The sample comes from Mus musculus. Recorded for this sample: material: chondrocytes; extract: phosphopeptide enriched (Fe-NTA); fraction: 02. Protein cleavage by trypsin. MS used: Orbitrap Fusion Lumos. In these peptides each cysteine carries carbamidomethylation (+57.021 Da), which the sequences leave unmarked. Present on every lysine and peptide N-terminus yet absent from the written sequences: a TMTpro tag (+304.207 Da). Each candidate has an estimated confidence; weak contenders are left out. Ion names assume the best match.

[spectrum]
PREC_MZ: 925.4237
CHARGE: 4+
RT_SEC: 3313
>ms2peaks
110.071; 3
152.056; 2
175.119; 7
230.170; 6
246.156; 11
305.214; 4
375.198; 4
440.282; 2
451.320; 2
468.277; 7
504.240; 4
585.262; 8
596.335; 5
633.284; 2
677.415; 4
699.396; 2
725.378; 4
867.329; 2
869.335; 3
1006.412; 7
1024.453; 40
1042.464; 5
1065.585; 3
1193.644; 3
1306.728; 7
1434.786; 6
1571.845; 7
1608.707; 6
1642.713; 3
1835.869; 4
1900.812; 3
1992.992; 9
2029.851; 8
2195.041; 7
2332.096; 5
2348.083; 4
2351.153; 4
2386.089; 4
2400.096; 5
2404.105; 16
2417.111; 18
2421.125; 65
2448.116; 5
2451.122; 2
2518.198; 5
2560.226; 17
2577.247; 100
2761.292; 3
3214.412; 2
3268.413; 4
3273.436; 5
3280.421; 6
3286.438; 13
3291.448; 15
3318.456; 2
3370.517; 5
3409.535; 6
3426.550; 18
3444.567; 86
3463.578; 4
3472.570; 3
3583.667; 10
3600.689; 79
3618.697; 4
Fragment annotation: [(175.119, "y1+"), (246.156, "y2+"), (375.198, "y3+"), (504.240, "y4+"), (633.284, "y5+"), (1065.585, "y6+"), (1193.644, "y7+"), (1306.728, "y8+"), (1434.786, "y9+"), (1571.845, "y10+"), (1992.992, "y13+"), (2195.041, "y15+"), (2351.153, "y16+"), (2577.247, "y18+"), (468.277, "b1+"), (596.335, "b2+"), (725.378, "b3+"), (2560.226, "y18-NH3+"), (2761.292, "y20-H3PO4+"), (1024.453, "b6-H3PO4+"), (1608.707, "b11-H3PO4+"), (1900.812, "b13-H3PO4+"), (2029.851, "b14-H3PO4+"), (440.282, "a1+"), (585.262, "int. PERSD"), (110.071, "H immonium"), (305.214, "whole tag")]
Hits:
1) YQEDS[+79.9663]DPERSDYEEHQLQKEEEAR [almost certain, 99%]
Mods: phosphorylation on S5
Elemental formula: C140[13C]14H235N38[15N]4O61P
Share of listed intensity explained: 40%
Bond coverage: 17 of 23